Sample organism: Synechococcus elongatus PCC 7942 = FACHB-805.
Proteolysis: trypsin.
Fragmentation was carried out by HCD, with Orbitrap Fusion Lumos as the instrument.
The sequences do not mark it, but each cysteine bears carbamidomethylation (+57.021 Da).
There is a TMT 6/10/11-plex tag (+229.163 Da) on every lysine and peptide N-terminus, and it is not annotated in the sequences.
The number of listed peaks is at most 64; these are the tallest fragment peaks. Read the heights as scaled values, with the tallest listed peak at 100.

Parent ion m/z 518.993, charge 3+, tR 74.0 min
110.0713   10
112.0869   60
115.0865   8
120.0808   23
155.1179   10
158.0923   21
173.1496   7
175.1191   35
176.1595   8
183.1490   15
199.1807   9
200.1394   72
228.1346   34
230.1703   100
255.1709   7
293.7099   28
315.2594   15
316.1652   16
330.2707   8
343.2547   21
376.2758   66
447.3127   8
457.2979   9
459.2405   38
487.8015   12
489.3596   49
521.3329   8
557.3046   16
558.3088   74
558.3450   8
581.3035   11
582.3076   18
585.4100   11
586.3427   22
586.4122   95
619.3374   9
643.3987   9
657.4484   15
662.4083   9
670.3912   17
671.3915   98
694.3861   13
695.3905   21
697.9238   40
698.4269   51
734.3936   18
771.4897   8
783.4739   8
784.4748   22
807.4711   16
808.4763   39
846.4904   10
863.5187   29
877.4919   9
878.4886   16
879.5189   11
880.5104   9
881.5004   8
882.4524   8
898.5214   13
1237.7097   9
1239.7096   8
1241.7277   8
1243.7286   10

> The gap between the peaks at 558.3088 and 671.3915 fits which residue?
Measured gap 113.0827 versus residue mass 113.0841: a match to leucine or isoleucine (L/I).

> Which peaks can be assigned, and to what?
y1 at 376.28, y2 at 489.36, y3 at 586.41, y3^2 at 293.71, y4 at 657.45, y5 at 771.49, b3 at 459.24, b4 at 558.31, b5 at 671.39, b6 at 784.47, b7 at 898.52, b7-H2O at 880.51, b7-NH3 at 881.50, a5 at 643.40, whole tag at 230.17

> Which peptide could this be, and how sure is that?
GGDVLLNAPLK (near certain, 99%)

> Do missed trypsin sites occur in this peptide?
No site was missed.